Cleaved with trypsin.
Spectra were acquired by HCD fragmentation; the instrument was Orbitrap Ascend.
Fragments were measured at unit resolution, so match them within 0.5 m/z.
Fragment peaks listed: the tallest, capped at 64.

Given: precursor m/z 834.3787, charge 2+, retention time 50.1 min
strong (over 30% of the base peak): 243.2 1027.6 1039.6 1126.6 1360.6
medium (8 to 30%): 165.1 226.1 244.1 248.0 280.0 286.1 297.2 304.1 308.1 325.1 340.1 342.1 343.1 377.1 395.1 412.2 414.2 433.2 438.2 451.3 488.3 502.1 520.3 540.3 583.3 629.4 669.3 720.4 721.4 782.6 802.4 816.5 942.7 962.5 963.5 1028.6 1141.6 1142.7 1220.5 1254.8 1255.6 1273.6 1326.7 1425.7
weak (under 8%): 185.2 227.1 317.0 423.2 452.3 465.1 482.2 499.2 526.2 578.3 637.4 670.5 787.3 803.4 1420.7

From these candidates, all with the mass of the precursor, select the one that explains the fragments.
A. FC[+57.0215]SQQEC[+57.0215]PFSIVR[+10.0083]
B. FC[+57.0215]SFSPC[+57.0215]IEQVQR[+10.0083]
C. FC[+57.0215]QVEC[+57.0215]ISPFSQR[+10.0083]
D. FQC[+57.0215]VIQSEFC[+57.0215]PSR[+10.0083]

B, namely FC[+57.0215]SFSPC[+57.0215]IEQVQR[+10.0083].

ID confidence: 0.99
Identified fragments: y1 = 185.2, a2 = 280.0, b2 = 308.1, b3-H2O = 377.1, b3 = 395.1, y3 = 412.2, y8++ = 520.3, y4 = 540.3, b5 = 629.4, y10++ = 637.4, y5 = 669.3, y5 13C = 670.5, y6 = 782.6, y8 = 1039.6, y9 = 1126.6, y10-H2O = 1255.6, y10 = 1273.6, y11 = 1360.6